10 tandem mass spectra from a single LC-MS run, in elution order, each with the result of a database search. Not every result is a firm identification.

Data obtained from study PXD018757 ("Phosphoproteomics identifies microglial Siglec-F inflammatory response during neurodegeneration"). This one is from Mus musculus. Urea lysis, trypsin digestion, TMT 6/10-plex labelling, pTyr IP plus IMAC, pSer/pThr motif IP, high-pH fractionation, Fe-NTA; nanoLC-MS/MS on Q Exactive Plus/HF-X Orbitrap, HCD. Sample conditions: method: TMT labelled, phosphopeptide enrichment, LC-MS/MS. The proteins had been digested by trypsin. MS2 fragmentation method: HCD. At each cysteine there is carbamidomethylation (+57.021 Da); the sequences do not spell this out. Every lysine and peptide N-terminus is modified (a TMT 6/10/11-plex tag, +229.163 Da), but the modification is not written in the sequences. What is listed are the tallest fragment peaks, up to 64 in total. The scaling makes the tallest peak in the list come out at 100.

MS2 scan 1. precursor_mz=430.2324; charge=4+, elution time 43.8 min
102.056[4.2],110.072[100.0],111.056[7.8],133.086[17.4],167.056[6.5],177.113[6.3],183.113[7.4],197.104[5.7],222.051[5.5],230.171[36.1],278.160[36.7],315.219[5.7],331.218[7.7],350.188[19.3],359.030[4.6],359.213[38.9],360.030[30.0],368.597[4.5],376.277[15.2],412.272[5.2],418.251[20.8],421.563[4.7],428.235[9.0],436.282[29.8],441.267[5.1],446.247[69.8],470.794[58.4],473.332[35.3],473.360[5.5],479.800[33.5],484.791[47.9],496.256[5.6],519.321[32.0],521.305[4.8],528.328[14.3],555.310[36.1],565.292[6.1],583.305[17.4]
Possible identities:
1. ESHPS[Phospho]LERPK 0.99
Modifications: phosphorylation on S5; Formula: C66[13C]8H123N18[15N]2O24P
Fragment assignments: 376.277 is y1, 473.332 is y2, 315.219 is y3²⁺, 436.282 is y5²⁺, 359.213 is b1, 446.247 is b2, 583.305 is b3, 470.794 is y6-H3PO4²⁺, 519.321 is y7-H3PO4²⁺, 428.235 is b2-H2O, 565.292 is b3-H2O, 496.256 is b7-H3PO4²⁺, 331.218 is a1, 418.251 is a2, 555.310 is a3, 102.056 is Imm-E, 110.072 is Imm-H, 230.171 is intact tag

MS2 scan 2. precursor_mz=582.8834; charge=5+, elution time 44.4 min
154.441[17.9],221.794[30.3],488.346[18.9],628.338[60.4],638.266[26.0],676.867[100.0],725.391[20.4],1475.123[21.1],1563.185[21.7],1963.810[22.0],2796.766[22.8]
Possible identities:
1. S[Phospho]HSGTSPDNTAPPPPPPRPQPSHSR 0.25
2. SHSGTS[Phospho]PDNTAPPPPPPRPQPSHSR 0.20
3. SHS[Phospho]GTSPDNTAPPPPPPRPQPSHSR 0.10
4. SHSGT[Phospho]SPDNTAPPPPPPRPQPSHSR 0.05
5. anything else 0.40
The fragments leave the site open.
Fragment assignments, taking the likeliest candidate: 628.338 is y11²⁺, 676.867 is y12²⁺, 725.391 is y13²⁺, 638.266 is b10-H2O²⁺

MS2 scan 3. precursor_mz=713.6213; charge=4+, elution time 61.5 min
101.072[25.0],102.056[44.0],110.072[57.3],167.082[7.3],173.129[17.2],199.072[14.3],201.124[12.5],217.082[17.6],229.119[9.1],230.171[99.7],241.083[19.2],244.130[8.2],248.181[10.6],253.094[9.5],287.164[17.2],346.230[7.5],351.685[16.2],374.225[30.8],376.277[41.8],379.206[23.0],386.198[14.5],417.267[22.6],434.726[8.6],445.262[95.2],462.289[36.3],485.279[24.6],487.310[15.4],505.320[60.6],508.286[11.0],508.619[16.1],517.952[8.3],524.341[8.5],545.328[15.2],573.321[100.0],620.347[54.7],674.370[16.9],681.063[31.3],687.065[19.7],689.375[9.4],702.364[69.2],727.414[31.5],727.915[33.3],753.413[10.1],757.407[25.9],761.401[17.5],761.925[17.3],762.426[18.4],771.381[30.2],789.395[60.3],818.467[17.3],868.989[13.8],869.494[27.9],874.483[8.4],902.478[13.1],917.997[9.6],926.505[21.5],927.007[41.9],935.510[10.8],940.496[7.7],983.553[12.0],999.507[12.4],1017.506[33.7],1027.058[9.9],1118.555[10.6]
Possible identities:
1. GSAQESLDTIS[Phospho]PKNQHDEK 0.99
Modifications: phosphorylation on S11; Formula: C109[13C]12H199N29[15N]3O44P
Fragment assignments: 376.277 is y1, 505.320 is y2, 620.347 is y3, 757.407 is y4, 379.206 is y4²⁺, 999.507 is y6, 727.414 is y8²⁺, 485.279 is y8³⁺, 374.225 is b2, 445.262 is b3, 573.321 is b4, 702.364 is b5, 789.395 is b6, 902.478 is b7, 1017.506 is b8, 1118.555 is b9, 487.310 is y2-H2O, 434.726 is y5-NH3²⁺, 761.925 is y9-H3PO4²⁺, 818.467 is y10-H3PO4²⁺, 868.989 is y11-H3PO4²⁺, 926.505 is y12-H3PO4²⁺, 771.381 is b6-H2O, 346.230 is a2, 417.267 is a3, 545.328 is a4, 674.370 is a5, 761.401 is a6, 874.483 is a7, 173.129 is int(SL-CO), 199.072 is int(ES-H2O), 201.124 is int(SL), 217.082 is int(ES), 229.119 is int(LD), 253.094 is int(HD), 101.072 is Imm-Q, 102.056 is Imm-E, 110.072 is Imm-H, 230.171 is intact tag, 727.915 is y8²⁺ 13C, 762.426 is y9-H3PO4²⁺ 13C, 869.494 is y11-H3PO4²⁺ 13C, 927.007 is y12-H3PO4²⁺ 13C

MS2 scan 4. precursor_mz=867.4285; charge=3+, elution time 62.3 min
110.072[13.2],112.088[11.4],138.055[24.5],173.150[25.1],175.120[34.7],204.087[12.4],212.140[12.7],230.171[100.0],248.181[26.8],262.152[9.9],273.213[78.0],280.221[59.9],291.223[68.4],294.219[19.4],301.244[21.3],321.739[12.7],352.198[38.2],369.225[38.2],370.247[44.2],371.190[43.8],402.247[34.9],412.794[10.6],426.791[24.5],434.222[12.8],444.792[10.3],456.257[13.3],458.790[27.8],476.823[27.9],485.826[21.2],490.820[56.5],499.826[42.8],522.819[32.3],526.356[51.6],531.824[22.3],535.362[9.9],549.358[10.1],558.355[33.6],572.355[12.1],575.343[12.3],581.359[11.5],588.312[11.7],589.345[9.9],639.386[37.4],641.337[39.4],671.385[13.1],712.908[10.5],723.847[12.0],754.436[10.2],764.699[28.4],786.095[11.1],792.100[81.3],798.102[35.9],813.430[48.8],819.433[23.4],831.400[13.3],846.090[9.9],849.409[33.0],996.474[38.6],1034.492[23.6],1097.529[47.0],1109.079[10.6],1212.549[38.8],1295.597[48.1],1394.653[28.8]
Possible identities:
1. KM[Oxidation]S[Phospho]LQVM[Oxidation]DTEPEGQSPPR 0.99
Modifications: oxidation on M2, phosphorylation on S3 and oxidation on M7; Formula: C100[13C]8H181N26[15N]2O39PS2
Fragment assignments: 175.120 is y1, 369.225 is y3, 456.257 is y4, 641.337 is y6, 434.222 is y8²⁺, 996.474 is y9, 1097.529 is y10, 1212.549 is y11, 294.219 is b1²⁺, 352.198 is y3-NH3, 1394.653 is y13-CH4SO, 402.247 is b3-H3PO4²⁺, 458.790 is b4-H3PO4²⁺, 522.819 is b5-H3PO4²⁺, 572.355 is b6-H3PO4²⁺, 846.090 is precursor-CH4SO³⁺, 112.088 is Imm-R-NH3, 230.171 is intact tag

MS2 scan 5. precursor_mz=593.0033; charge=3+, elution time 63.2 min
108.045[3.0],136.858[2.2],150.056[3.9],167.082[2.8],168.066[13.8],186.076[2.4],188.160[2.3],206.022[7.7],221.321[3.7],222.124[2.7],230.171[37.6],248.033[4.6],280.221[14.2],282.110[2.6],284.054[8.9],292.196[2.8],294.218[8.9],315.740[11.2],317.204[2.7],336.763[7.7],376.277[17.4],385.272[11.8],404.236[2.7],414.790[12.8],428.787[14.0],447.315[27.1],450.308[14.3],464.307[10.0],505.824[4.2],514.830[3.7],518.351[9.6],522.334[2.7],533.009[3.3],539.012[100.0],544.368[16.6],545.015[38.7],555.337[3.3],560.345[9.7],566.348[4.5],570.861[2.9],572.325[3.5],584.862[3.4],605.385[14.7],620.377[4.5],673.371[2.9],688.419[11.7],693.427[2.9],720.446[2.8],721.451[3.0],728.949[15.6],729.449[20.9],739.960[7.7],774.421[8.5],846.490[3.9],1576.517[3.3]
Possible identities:
1. KLS[Phospho]SAM[Oxidation]SAAK 0.90
2. KLSS[Phospho]AM[Oxidation]SAAK 0.05
The fragments leave the site open.
Modifications: phosphorylation on S3 and oxidation on M6; Formula: C65[13C]12H137N15[15N]3O24PS
Fragment assignments, taking the likeliest candidate: 376.277 is y1, 447.315 is y2, 518.351 is y3, 605.385 is y4, 294.218 is b1²⁺, 688.419 is y5-CH4SO, 846.490 is y7-CH4SO, 385.272 is b3-H3PO4²⁺, 428.787 is b4-H3PO4²⁺, 464.307 is b5-H3PO4²⁺, 560.345 is precursor-H3PO4³⁺, 230.171 is intact tag

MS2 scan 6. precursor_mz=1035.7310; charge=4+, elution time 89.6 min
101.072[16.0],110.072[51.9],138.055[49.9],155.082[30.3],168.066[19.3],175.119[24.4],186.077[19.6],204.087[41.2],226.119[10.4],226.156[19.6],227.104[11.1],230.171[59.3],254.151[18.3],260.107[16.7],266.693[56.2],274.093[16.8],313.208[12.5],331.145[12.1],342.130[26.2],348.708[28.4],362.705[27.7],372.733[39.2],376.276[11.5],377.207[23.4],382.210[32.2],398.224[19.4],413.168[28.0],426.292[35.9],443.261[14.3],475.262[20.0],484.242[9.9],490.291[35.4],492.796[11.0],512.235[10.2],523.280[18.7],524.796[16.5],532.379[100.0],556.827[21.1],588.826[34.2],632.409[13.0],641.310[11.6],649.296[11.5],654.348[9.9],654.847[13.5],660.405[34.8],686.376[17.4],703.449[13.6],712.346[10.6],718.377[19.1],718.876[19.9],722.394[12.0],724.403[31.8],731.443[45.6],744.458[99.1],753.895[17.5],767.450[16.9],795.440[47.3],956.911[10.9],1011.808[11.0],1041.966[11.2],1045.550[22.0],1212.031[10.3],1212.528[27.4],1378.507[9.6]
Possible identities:
1. M[Oxidation]LPHAPGVQMQAIPEDAVHEDS[Phospho]GDEDGEDPDKR 0.90
Modifications: oxidation on M1 and phosphorylation on S22; Formula: C164[13C]8H270N45[15N]2O65PS2
Fragment assignments: 175.119 is y1, 532.379 is y2, 266.693 is y2²⁺, 744.458 is y4, 372.733 is y4²⁺, 1045.550 is y7, 523.280 is y7²⁺, 377.207 is b1, 490.291 is b2, 724.403 is b4, 362.705 is b4²⁺, 795.440 is b5, 398.224 is b5²⁺, 475.262 is b7²⁺, 524.796 is b8²⁺, 588.826 is b9²⁺, 654.348 is b10²⁺, 718.377 is b11²⁺, 753.895 is b12²⁺, 1212.031 is y20-H3PO4²⁺, 426.292 is b2-CH4SO, 660.405 is b4-CH4SO, 731.443 is b5-CH4SO, 767.450 is a5, 155.082 is int(PG), 226.119 is int(APG), 227.104 is int(PE), 254.151 is int(PGV), 260.107 is int(QM), 331.145 is int(MQA), 342.130 is int(PED), 382.210 is int(PGVQ), 413.168 is int(PEDA), 512.235 is int(PEDAV), 641.310 is int(PGVQMQ), 649.296 is int(PEDAVH), 101.072 is Imm-Q, 110.072 is Imm-H, 230.171 is intact tag, 654.847 is b10²⁺ 13C, 718.876 is b11²⁺ 13C, 1212.528 is y20-H3PO4²⁺ 13C

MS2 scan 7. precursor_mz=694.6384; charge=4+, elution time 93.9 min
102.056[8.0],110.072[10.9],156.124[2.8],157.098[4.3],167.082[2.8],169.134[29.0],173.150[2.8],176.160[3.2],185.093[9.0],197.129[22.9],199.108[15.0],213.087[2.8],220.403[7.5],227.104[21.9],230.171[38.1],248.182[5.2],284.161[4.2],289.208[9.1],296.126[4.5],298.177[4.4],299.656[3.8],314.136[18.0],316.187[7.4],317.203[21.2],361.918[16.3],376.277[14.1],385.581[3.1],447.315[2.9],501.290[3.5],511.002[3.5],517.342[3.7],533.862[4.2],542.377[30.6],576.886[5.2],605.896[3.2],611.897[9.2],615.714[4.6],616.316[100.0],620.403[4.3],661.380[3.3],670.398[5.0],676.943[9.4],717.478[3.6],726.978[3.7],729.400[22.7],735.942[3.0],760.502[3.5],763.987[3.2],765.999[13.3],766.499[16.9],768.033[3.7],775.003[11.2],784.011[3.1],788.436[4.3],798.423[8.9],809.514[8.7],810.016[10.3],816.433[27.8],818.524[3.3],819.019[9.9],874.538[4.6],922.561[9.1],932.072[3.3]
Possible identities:
1. SPSDLSPESPVLSS[Phospho]PPKRK 0.95
Modifications: phosphorylation on S14; Formula: C111[13C]12H207N27[15N]3O39P
Fragment assignments: 376.277 is y1, 542.377 is y5²⁺, 361.918 is y5³⁺, 317.203 is b1, 501.290 is b3, 616.316 is b4, 729.400 is b5, 816.433 is b6, 533.862 is y5-NH3²⁺, 576.886 is y6-H3PO4²⁺, 620.403 is y7-H3PO4²⁺, 676.943 is y8-H3PO4²⁺, 775.003 is y10-H3PO4²⁺, 818.524 is y11-H3PO4²⁺, 798.423 is b6-H2O, 289.208 is a1, 788.436 is a6, 157.098 is int(PS-CO), 167.082 is int(PS-H2O), 169.134 is int(PV-CO), 185.093 is int(PS), 197.129 is int(PV), 199.108 is int(PE-CO), 227.104 is int(PE), 284.161 is int(SPV), 296.126 is int(SPE-H2O), 298.177 is int(LSP), 314.136 is int(SPE), 102.056 is Imm-E, 230.171 is intact tag

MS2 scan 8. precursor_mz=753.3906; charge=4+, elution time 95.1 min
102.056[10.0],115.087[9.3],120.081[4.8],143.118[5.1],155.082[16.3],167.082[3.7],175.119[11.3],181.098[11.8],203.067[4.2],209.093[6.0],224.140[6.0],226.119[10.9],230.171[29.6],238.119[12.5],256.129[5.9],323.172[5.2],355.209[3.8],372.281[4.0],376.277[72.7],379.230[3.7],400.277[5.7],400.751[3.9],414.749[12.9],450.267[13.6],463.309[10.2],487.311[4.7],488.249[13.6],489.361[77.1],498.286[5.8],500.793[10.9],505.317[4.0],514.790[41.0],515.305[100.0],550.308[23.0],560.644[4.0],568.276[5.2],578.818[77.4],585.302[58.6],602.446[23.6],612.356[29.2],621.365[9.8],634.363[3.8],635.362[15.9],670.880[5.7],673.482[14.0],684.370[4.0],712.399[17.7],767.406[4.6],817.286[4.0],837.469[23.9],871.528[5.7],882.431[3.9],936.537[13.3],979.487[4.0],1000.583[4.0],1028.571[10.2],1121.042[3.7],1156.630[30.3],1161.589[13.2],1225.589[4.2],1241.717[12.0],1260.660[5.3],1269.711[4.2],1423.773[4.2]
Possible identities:
1. RAAAASAAEAGIAT[Phospho]PGTEDSDDALLK 0.95
Modifications: phosphorylation on T14; Formula: C118[13C]8H211N32[15N]2O48P
Fragment assignments: 376.277 is y1, 489.361 is y2, 602.446 is y3, 673.482 is y4, 379.230 is b6²⁺, 414.749 is b7²⁺, 450.267 is b8²⁺, 1028.571 is b9, 514.790 is b9²⁺, 550.308 is b10²⁺, 1156.630 is b11, 578.818 is b11²⁺, 1269.711 is b12, 635.362 is b12²⁺, 670.880 is b13²⁺, 712.399 is b14-H3PO4²⁺, 1000.583 is a9, 1241.717 is a12, 155.082 is int(PG), 203.067 is int(DS), 238.119 is int(PGT-H2O), 256.129 is int(PGT), 102.056 is Imm-E, 230.171 is intact tag

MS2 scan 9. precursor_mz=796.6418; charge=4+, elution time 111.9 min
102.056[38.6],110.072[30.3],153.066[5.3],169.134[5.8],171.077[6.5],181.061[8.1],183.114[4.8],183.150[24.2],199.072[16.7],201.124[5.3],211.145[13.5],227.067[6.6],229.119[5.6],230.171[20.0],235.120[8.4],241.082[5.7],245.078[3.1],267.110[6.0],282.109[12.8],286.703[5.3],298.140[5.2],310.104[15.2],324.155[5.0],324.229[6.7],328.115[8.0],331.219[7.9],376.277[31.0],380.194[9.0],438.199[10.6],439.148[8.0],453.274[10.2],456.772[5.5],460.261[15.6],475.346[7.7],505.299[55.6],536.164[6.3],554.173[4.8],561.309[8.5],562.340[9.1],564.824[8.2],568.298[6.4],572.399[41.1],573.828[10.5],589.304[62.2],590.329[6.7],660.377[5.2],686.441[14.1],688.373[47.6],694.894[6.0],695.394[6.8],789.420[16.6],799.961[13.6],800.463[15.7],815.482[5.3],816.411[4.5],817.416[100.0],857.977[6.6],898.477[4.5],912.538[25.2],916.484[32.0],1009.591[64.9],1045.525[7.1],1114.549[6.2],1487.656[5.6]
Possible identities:
1. TEEVEVES[Phospho]EEDPILEHPPENPVK 0.99
Modifications: phosphorylation on S8; Formula: C130[13C]8H218N29[15N]2O52P
Fragment assignments: 376.277 is y1, 475.346 is y2, 572.399 is y3, 286.703 is y3²⁺, 686.441 is y4, 815.482 is y5, 912.538 is y6, 456.772 is y6²⁺, 1009.591 is y7, 505.299 is y7²⁺, 573.828 is y8²⁺, 694.894 is y10²⁺, 799.961 is y12²⁺, 331.219 is b1, 460.261 is b2, 589.304 is b3, 688.373 is b4, 817.416 is b5, 916.484 is b6, 1045.525 is b7, 564.824 is y8-H2O²⁺, 898.477 is b6-H2O, 1114.549 is b8-H3PO4, 1487.656 is b11-H3PO4, 561.309 is a3, 660.377 is a4, 789.420 is a5, 183.150 is int(PI-CO), 201.124 is int(EV-CO), 211.145 is int(PI), 227.067 is int(ED-H2O), 229.119 is int(EV), 235.120 is int(HP), 245.078 is int(ED), 267.110 is int(EH), 324.155 is int(PPE), 324.229 is int(PIL), 380.194 is int(LEH), 438.199 is int(PPEN), 453.274 is int(PILE), 590.329 is int(PILEH), 102.056 is Imm-E, 110.072 is Imm-H, 230.171 is intact tag, 695.394 is y10²⁺ 13C, 800.463 is y12²⁺ 13C

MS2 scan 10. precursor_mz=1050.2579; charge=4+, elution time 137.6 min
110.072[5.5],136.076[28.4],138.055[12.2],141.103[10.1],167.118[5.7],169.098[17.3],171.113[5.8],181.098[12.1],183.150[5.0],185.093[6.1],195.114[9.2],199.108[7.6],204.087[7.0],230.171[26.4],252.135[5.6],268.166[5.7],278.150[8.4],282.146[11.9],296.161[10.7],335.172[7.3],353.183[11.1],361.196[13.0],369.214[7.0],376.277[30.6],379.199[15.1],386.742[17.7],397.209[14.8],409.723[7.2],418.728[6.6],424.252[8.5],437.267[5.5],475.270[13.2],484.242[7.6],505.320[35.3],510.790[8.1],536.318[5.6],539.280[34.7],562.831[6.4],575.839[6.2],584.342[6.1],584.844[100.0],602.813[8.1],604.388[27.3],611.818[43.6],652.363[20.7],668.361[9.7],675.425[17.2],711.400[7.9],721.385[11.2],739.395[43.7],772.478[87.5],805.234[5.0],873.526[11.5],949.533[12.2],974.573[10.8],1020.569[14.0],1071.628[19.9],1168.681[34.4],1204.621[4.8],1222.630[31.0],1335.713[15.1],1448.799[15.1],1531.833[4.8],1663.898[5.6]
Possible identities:
1. GHDLSPLASDILTNTS[Phospho]GSM[Oxidation]DEGDDYLPPTTPAVEK 0.35
2. GHDLSPLASDILTNTSGS[Phospho]M[Oxidation]DEGDDYLPPTTPAVEK 0.30
3. GHDLSPLASDILTNT[Phospho]SGSM[Oxidation]DEGDDYLPPTTPAVEK 0.25
4. GHDLSPLASDILT[Phospho]NTSGSM[Oxidation]DEGDDYLPPTTPAVEK 0.05
The fragments leave the site open.
Fragment assignments, taking the likeliest candidate: 376.277 is y1, 505.320 is y2, 604.388 is y3, 675.425 is y4, 772.478 is y5, 386.742 is y5²⁺, 873.526 is y6, 437.267 is y6²⁺, 974.573 is y7, 1071.628 is y8, 536.318 is y8²⁺, 1168.681 is y9, 584.844 is y9²⁺, 424.252 is b2, 539.280 is b3, 652.363 is b4, 739.395 is b5, 418.728 is b6²⁺, 949.533 is b7, 475.270 is b7²⁺, 1020.569 is b8, 510.790 is b8²⁺, 1222.630 is b10, 611.818 is b10²⁺, 1335.713 is b11, 668.361 is b11²⁺, 1448.799 is b12, 1663.898 is b14, 575.839 is y9-H2O²⁺, 721.385 is b5-H2O, 361.196 is b5-H2O²⁺, 409.723 is b6-H2O²⁺, 1204.621 is b10-H2O, 602.813 is b10-H2O²⁺, 1531.833 is b13-H2O, 711.400 is a5, 141.103 is int(PA-CO), 167.118 is int(PP-CO), 169.098 is int(PA), 171.113 is int(AV), 181.098 is int(PT-H2O), 185.093 is int(SP), 195.114 is int(PP), 199.108 is int(PT), 268.166 is int(PAV), 278.150 is int(PPT-H2O), 296.161 is int(PPT), 369.214 is int(SPLA), 397.209 is int(PPTT), 484.242 is int(PLASD), 110.072 is Imm-H, 136.076 is Imm-Y, 230.171 is intact tag